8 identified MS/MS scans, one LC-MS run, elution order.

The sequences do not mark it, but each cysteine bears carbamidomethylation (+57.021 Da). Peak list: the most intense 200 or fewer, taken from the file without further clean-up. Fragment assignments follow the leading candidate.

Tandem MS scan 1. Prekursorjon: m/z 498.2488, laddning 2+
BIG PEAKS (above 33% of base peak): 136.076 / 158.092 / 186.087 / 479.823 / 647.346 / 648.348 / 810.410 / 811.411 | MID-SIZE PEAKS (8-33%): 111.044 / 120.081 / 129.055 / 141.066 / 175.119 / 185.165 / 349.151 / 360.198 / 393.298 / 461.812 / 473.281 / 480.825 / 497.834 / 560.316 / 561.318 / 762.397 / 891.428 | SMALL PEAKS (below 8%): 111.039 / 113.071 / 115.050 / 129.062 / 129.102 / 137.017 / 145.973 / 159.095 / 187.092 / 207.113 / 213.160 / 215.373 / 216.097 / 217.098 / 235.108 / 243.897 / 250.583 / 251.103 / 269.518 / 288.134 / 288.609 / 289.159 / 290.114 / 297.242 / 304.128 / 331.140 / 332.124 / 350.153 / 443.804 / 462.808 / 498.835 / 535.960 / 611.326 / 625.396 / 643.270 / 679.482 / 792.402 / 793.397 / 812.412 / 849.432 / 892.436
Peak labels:
175.119	y1
289.159	y2
360.198	y3
473.281	y4
560.316	y5
647.346	y6
810.410	y7
186.087	b2
349.151	b3
792.402	y7-H2O
331.140	b3-H2O
332.124	b3-NH3
158.092	a2
207.113	internal-AY-CO
235.108	internal-AY
251.103	internal-YS
136.076	immonium Y
159.095	a2 iso1
187.092	b2 iso1
350.153	b3 iso1
561.318	y5 iso1
648.348	y6 iso1
811.411	y7 iso1
812.412	y7 iso2
Ranked matches:
1. NAYSSLANR 0.99

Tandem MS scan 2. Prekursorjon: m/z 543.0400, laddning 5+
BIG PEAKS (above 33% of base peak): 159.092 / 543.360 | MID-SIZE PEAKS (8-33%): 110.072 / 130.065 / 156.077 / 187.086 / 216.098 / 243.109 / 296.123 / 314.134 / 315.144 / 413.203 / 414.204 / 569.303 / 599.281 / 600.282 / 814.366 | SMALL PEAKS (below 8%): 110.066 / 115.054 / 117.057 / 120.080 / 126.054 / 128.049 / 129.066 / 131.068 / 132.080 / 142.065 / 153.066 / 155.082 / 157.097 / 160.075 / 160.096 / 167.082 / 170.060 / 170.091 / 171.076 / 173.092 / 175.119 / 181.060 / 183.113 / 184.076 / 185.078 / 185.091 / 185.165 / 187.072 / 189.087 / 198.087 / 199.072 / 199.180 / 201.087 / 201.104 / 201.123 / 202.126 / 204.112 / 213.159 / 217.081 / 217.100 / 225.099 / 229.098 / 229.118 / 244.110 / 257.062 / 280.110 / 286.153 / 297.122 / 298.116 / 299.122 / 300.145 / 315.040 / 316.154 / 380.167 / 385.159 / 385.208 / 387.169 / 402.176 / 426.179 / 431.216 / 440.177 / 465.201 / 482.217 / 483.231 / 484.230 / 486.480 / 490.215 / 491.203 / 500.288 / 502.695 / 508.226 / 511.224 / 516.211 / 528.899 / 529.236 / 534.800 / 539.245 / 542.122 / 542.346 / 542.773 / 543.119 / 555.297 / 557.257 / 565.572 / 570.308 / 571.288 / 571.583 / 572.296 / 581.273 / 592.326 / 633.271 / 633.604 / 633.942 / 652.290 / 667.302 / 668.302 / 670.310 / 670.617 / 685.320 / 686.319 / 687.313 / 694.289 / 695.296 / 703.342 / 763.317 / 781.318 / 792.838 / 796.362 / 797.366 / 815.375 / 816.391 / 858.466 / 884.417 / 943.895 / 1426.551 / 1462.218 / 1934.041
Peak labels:
156.077	y1
243.109	y2
380.167	y3
508.226	y4
694.289	y6
781.318	y7
633.271	y16^3
185.091	b2
314.134	b3
413.203	b4
599.281	b5
686.319	b6
814.366	b7
225.099	y2-H2O
490.215	y4-H2O
491.203	y4-NH3
763.317	y7-H2O
167.082	b2-H2O
296.123	b3-H2O
581.273	b5-H2O
668.302	b6-H2O
796.362	b7-H2O
157.097	a2
385.208	a4
571.288	a5
187.072	internal-GE
189.087	internal-SE-CO
198.087	internal-SQ-H2O
199.072	internal-SE-H2O
201.123	internal-EV-CO
216.098	internal-SQ
217.081	internal-SE
229.118	internal-EV
286.153	internal-VW
315.144	internal-QW
402.176	internal-WSQ
110.072	immonium H
159.092	immonium W
160.096	immonium W iso1
202.126	internal-EV-CO iso1
217.100	internal-SQ iso1
244.110	y2 iso1
414.204	b4 iso1
572.296	a5 iso1
600.282	b5 iso1
633.604	y16^3 iso1
633.942	y16^3 iso2
695.296	y6 iso1
797.366	b7-H2O iso1
815.375	b7 iso1
Ranked matches:
1. PSEVWSQWQSQHHGQQSGEQHSH 0.99

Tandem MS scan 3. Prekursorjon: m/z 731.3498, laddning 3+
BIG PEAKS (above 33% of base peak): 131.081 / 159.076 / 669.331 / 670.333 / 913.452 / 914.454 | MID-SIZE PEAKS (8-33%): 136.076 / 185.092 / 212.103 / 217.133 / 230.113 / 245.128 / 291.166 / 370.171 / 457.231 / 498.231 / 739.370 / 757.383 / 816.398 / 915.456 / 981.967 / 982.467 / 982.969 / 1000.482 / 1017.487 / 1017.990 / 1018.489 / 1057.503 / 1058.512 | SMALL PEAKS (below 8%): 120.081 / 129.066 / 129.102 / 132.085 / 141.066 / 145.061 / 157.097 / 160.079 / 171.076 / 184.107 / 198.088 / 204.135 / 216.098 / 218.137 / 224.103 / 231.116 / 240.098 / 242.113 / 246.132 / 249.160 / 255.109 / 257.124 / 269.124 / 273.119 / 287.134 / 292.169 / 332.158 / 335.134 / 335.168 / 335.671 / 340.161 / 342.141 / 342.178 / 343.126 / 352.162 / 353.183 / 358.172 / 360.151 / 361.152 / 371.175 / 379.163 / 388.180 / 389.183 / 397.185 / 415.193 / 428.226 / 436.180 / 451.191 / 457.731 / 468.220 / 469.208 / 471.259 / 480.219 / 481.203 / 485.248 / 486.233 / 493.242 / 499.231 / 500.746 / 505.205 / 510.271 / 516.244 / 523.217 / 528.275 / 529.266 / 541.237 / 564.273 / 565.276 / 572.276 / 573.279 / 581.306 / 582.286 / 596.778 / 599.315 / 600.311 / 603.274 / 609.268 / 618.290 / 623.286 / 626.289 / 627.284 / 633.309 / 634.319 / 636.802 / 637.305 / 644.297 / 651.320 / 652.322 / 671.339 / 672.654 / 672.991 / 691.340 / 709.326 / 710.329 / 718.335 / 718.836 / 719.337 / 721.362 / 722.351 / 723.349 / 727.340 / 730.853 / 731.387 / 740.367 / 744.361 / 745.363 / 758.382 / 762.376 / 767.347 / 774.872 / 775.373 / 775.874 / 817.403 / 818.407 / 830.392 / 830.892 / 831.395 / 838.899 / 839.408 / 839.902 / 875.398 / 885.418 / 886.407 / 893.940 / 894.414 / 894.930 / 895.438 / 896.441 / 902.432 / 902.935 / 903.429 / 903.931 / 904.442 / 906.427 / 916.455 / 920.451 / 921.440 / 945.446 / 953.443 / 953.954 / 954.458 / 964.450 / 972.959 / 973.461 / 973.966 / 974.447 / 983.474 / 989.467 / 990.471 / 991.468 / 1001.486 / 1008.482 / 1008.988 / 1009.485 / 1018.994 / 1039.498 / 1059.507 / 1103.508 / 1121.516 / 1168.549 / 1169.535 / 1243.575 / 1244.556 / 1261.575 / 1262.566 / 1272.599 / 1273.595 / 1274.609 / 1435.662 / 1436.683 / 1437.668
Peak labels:
204.135	y2
291.166	y3
428.226	y4
485.248	y5
572.276	y6
669.331	y7
335.168	y7^2
816.398	y8
913.452	y9
457.231	y9^2
1000.482	y10
500.746	y10^2
1057.503	y11
1272.599	y13
636.802	y13^2
1435.662	y14
718.335	y14^2
774.872	y15^2
838.899	y16^2
953.443	y18^2
981.967	y19^2
1017.487	y20^2
159.076	b2
230.113	b3
287.134	b4
388.180	b5
516.244	b6
644.297	b7
757.383	b8
920.451	b9
129.102	y1-H2O
468.220	y5-NH3
651.320	y7-H2O
895.438	y9-H2O
1039.498	y11-H2O
1168.549	y12-NH3
709.326	y14-H2O^2
830.392	y16-NH3^2
893.940	y17-H2O^2
894.414	y17-NH3^2
972.959	y19-H2O^2
973.461	y19-NH3^2
1008.482	y20-H2O^2
141.066	b2-H2O
212.103	b3-H2O
269.124	b4-H2O
370.171	b5-H2O
498.231	b6-H2O
626.289	b7-H2O
739.370	b8-H2O
902.432	b9-H2O
989.467	b10-H2O
1261.575	b13-H2O
131.081	a2
129.066	internal-AG
145.061	internal-GS
157.097	internal-SP-CO
185.092	internal-SP
198.088	internal-SQ-H2O
216.098	internal-SQ
217.133	internal-PF-CO
224.103	internal-GSP-H2O
242.113	internal-GSP
245.128	internal-PF
255.109	internal-SQG-H2O
257.124	internal-QQ
273.119	internal-SQG
332.158	internal-SPF
340.161	internal-TQQ-H2O
358.172	internal-TQQ
360.151	internal-SQGS
361.152	internal-YSQ-H2O
379.163	internal-YSQ
389.183	internal-GSPF
415.193	internal-GTQQ
436.180	internal-YSQG
471.259	internal-TQQI
486.233	internal-PFPSG
120.081	immonium F
136.076	immonium Y
132.085	a2 iso1
160.079	b2 iso1
218.137	internal-PF-CO iso1
231.116	b3 iso1
246.132	internal-PF iso1
292.169	y3 iso1
335.671	y7^2 iso1
371.175	b5-H2O iso1
457.731	y9^2 iso1
499.231	b6-H2O iso1
573.279	y6 iso1
637.305	y13^2 iso1
652.322	y7-H2O iso1
670.333	y7 iso1
671.339	y7 iso2
718.836	y14^2 iso1
719.337	y14^2 iso2
740.367	b8-H2O iso1
758.382	b8 iso1
775.373	y15^2 iso1
775.874	y15^2 iso2
817.403	y8 iso1
818.407	y8 iso2
830.892	y16-NH3^2 iso1
831.395	y16-NH3^2 iso2
839.408	y16^2 iso1
896.441	y9-H2O iso1
903.429	b9-H2O iso1
914.454	y9 iso1
915.456	y9 iso2
916.455	y9 iso3
973.966	y19-NH3^2 iso1
982.467	y19^2 iso1
982.969	y19^2 iso2
983.474	y19^2 iso3
990.471	b10-H2O iso1
991.468	b10-H2O iso2
1001.486	y10 iso1
1008.988	y20-H2O^2 iso1
1009.485	y20-H2O^2 iso2
1017.990	y20^2 iso1
1018.489	y20^2 iso2
1018.994	y20^2 iso3
1058.512	y11 iso1
1059.507	y11 iso2
1273.595	y13 iso1
1274.609	y13 iso2
Ranked matches:
1. SAAGTQQIYSQGSPFPSGHSGK 0.99

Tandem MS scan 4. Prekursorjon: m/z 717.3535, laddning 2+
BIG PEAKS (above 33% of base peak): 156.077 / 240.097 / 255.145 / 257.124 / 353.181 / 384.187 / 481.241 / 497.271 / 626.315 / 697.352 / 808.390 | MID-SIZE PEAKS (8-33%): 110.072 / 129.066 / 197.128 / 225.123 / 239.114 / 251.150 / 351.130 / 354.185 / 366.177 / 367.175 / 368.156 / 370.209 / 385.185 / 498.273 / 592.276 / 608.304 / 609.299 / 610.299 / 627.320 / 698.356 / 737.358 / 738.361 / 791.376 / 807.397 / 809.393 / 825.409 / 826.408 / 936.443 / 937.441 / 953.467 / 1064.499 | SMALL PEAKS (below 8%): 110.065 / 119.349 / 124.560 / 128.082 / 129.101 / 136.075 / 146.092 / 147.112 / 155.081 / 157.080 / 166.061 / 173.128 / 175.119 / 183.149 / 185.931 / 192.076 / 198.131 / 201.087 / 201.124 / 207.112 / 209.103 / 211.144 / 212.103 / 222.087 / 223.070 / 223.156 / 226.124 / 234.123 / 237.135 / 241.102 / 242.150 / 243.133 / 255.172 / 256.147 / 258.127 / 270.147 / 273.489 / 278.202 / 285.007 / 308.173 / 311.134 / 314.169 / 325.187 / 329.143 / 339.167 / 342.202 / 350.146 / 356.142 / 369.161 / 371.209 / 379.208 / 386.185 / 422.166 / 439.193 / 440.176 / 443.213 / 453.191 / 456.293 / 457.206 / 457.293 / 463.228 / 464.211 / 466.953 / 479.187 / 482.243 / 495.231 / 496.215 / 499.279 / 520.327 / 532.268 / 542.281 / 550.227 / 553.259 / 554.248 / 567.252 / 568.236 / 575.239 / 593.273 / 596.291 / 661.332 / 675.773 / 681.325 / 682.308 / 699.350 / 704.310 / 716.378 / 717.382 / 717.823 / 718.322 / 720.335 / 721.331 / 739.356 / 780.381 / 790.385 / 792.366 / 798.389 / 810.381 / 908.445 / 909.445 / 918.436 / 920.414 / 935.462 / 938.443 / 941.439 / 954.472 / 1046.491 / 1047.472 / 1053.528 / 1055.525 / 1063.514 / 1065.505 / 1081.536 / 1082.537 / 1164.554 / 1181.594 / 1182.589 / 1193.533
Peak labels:
156.077	y1
255.145	y2
384.187	y3
497.271	y4
626.315	y5
697.352	y6
825.409	y7
953.467	y8
1081.536	y9
225.123	b2
353.181	b3
481.241	b4
609.299	b5
737.358	b6
808.390	b7
237.135	y2-H2O
366.177	y3-H2O
608.304	y5-H2O
807.397	y7-H2O
935.462	y8-H2O
936.443	y8-NH3
1063.514	y9-H2O
1064.499	y9-NH3
596.291	y10-H2O^2
207.112	b2-H2O
463.228	b4-H2O
464.211	b4-NH3
592.276	b5-NH3
720.335	b6-NH3
790.385	b7-H2O
920.414	b8-NH3
197.128	a2
325.187	a3
201.087	internal-AE
242.150	internal-LQ
243.133	internal-EL
257.124	internal-QQ
311.134	internal-QAE-H2O
314.169	internal-AEL
329.143	internal-QAE
342.202	internal-LEV
370.209	internal-LQQ
385.185	internal-QQQ
443.213	internal-AELE
457.206	internal-QQAE
110.072	immonium H
157.080	y1 iso1
198.131	a2 iso1
226.124	b2 iso1
256.147	y2 iso1
258.127	internal-QQ iso1
354.185	b3 iso1
371.209	internal-LQQ iso1
386.185	internal-QQQ iso1
482.243	b4 iso1
498.273	y4 iso1
499.279	y4 iso2
610.299	b5 iso1
627.320	y5 iso1
698.356	y6 iso1
738.361	b6 iso1
809.393	b7 iso1
826.408	y7 iso1
937.441	y8-NH3 iso1
938.443	y8-NH3 iso2
954.472	y8 iso1
1065.505	y9-NH3 iso1
1082.537	y9 iso1
Ranked matches:
1. (-17.03)-QLQQQQAELEVH 0.99

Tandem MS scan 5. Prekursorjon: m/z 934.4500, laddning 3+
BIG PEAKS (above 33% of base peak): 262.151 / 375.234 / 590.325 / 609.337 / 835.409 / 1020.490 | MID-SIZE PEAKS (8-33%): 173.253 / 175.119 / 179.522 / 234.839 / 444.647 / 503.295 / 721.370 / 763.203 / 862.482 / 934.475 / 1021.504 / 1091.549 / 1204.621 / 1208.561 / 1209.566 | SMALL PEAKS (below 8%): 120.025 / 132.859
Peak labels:
175.119	y1
262.151	y2
375.234	y3
503.295	y4
590.325	y5
721.370	y6
835.409	y7
1020.490	y9
1208.561	y11
609.337	b6
862.482	b9
1091.549	b11
1204.621	b12
1209.566	y11 iso1
Ranked matches:
1. SSVVHVPGVNDIQSSSSTGQNMSQISR 0.99

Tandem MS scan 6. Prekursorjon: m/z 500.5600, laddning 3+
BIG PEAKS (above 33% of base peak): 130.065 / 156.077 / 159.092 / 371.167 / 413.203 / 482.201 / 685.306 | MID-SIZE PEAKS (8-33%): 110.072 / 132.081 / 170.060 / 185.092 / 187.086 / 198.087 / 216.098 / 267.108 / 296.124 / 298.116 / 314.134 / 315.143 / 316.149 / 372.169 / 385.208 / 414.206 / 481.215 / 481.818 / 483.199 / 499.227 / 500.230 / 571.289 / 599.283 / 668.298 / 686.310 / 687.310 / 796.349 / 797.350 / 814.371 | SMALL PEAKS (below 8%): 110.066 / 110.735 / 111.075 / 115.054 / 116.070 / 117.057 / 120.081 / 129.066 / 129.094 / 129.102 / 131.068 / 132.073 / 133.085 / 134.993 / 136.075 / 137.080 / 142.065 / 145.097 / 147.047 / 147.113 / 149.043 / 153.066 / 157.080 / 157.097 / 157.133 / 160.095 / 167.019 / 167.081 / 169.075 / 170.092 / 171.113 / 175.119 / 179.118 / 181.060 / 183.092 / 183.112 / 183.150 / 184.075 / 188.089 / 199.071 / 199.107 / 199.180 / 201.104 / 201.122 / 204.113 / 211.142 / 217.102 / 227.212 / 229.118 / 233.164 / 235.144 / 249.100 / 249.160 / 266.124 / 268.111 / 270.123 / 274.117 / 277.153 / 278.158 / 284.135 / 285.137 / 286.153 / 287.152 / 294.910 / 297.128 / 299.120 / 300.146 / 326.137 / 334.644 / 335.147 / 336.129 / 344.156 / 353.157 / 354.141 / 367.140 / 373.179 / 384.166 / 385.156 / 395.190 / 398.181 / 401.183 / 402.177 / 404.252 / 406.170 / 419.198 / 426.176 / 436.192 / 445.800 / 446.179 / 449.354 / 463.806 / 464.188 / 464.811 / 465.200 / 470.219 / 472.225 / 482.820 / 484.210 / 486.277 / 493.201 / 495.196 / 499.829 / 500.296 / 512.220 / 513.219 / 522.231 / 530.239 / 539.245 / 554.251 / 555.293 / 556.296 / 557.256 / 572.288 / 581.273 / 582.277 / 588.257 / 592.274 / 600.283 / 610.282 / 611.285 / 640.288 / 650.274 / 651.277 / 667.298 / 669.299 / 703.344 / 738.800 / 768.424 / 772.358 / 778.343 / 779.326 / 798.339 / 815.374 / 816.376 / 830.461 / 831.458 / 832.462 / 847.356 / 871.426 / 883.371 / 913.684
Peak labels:
156.077	y1
284.135	y2
371.167	y3
685.306	y5
185.092	b2
314.134	b3
413.203	b4
599.283	b5
814.371	b7
266.124	y2-H2O
267.108	y2-NH3
353.157	y3-H2O
354.141	y3-NH3
481.215	y4-H2O
482.201	y4-NH3
667.298	y5-H2O
334.644	y5-NH3^2
398.181	y6-H2O^2
883.371	y7-NH3
167.081	b2-H2O
296.124	b3-H2O
395.190	b4-H2O
581.273	b5-H2O
668.298	b6-H2O
157.097	a2
385.208	a4
571.289	a5
500.230	precursor^3
198.087	internal-SQ-H2O
201.122	internal-EV-CO
216.098	internal-SQ
229.118	internal-EV
274.117	internal-WS
286.153	internal-VW
287.152	internal-QW-CO
315.143	internal-QW
316.149	internal-SEV
344.156	internal-QSQ
384.166	internal-WSQ-H2O
402.177	internal-WSQ
530.239	internal-SQWQ
588.257	internal-WSQW
110.072	immonium H
159.092	immonium W
111.075	immonium H iso1
157.080	y1 iso1
160.095	immonium W iso1
217.102	internal-SQ iso1
268.111	y2-NH3 iso1
285.137	y2 iso1
297.128	b3-H2O iso1
335.147	y5-NH3^2 iso1
372.169	y3 iso1
414.206	b4 iso1
572.288	a5 iso1
582.277	b5-H2O iso1
600.283	b5 iso1
669.299	b6-H2O iso1
686.310	y5 iso1
687.310	y5 iso2
815.374	b7 iso1
816.376	b7 iso2
Ranked matches:
1. PSEVWSQWQSQH isolated at M+1 0.90

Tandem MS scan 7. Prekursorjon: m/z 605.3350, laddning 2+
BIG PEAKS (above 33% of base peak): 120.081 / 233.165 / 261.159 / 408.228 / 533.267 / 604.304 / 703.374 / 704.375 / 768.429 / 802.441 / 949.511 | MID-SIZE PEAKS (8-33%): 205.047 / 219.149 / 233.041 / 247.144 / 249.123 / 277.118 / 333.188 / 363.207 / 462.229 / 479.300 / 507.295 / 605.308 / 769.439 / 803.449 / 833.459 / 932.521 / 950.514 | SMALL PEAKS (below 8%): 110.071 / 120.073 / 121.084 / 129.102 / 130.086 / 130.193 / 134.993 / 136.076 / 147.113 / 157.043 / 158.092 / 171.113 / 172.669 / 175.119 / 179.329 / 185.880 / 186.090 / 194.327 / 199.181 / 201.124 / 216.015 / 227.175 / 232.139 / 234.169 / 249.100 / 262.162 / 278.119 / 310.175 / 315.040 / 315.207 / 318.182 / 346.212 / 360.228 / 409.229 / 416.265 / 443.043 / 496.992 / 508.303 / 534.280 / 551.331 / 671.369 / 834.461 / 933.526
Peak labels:
175.119	y1
232.139	y2
333.188	y3
462.229	y4
533.267	y5
703.374	y7
802.441	y8
949.511	y9
261.159	b2
408.228	b3
507.295	b4
158.092	y1-NH3
233.165	a2
479.300	a4
171.113	internal-VA
219.149	internal-FV-CO
247.144	internal-FV
346.212	internal-FVV
360.228	internal-LFV
120.081	immonium F
121.084	immonium F iso1
234.169	a2 iso1
262.162	b2 iso1
409.229	b3 iso1
508.303	b4 iso1
704.375	y7 iso1
803.449	y8 iso1
950.514	y9 iso1
Ranked matches:
1. FLFVVAAETGR 0.99

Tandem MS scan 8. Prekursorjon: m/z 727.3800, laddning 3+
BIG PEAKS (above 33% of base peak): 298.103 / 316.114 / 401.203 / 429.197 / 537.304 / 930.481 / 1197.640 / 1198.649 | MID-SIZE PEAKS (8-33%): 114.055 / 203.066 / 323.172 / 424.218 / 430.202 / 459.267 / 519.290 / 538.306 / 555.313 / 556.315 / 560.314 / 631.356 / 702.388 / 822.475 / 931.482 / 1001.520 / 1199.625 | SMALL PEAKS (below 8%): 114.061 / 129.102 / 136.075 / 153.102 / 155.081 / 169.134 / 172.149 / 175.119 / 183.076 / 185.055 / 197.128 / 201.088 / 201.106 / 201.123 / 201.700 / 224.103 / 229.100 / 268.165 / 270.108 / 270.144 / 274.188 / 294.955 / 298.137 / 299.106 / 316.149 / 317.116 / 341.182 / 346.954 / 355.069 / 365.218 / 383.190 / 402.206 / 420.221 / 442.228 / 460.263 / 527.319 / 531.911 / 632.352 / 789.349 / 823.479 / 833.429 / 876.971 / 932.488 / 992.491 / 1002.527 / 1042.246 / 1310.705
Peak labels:
175.119	y1
274.188	y2
459.267	y4
560.314	y5
631.356	y6
702.388	y7
833.429	y8
930.481	y9
1001.520	y10
1197.640	y12
114.055	b1
201.088	b2
316.114	b3
429.197	b4
183.076	b2-H2O
298.103	b3-H2O
401.203	a4
155.081	internal-PG
169.134	internal-PV-CO
185.055	internal-SD-H2O
197.128	internal-PV
201.106	internal-PM-CO
201.123	internal-VT
203.066	internal-SD
229.100	internal-PM
268.165	internal-IPG
298.137	internal-SDI-H2O
316.149	internal-SDI
341.182	internal-PGSV
365.218	internal-PVAP
383.190	internal-DIPG
442.228	internal-PGSVT
555.313	internal-PGSVTL
299.106	b3-H2O iso1
317.116	b3 iso1
402.206	a4 iso1
430.202	b4 iso1
556.315	internal-PGSVTL iso1
931.482	y9 iso1
932.488	y9 iso2
1002.527	y10 iso1
1198.649	y12 iso1
Ranked matches:
1. (+42.01)-ASDIPGSVTLPVAPMAATGQVR 0.99

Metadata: Source organism: Homo sapiens. Frag. method: HCD.